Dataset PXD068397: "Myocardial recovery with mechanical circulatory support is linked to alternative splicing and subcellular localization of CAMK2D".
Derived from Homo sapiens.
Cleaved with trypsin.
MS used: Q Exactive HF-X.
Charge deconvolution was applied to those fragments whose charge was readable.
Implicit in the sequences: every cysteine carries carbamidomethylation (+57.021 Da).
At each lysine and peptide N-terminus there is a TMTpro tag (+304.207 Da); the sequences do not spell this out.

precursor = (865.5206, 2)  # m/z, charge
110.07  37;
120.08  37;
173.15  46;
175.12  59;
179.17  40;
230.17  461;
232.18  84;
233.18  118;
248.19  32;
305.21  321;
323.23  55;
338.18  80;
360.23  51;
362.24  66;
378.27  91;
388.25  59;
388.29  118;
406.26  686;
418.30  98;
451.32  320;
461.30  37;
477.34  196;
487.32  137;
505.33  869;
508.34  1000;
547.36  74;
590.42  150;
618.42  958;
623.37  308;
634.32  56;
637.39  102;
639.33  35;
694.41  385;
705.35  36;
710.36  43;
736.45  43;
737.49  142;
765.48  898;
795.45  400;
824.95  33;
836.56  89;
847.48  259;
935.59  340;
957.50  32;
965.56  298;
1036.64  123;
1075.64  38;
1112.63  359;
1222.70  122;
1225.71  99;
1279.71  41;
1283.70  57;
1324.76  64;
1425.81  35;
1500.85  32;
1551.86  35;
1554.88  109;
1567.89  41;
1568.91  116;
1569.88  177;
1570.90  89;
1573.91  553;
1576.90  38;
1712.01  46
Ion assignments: 451.32 = y1 | 508.34 = y2 | 637.39 = y3 | 694.41 = y4 | 795.45 = y5 | 965.56 = y7 | 1112.63 = y8 | 1225.71 = y9 | 406.26 = b1 | 505.33 = b2 | 618.42 = b3 | 765.48 = b4 | 935.59 = b6 | 1036.64 = b7 | 1222.70 = b9 | 487.32 = b2-H2O | 1075.64 = b8-H2O | 378.27 = a1 | 477.34 = a2 | 590.42 = a3 | 737.49 = a4 | 360.23 = int. VIF | 120.08 = immonium F | 305.21 = intact tag
Sequences that fit:
#1 TVIFVATGEGK (confident)
Mods: only the fixed ones | Molecular formula: C67[13C]14H134N14[15N]4O22 | Share of listed intensity explained: 68% | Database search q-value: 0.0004 | Source protein: 6-phosphogluconolactonase (PGLS, O95336) | Species: Homo sapiens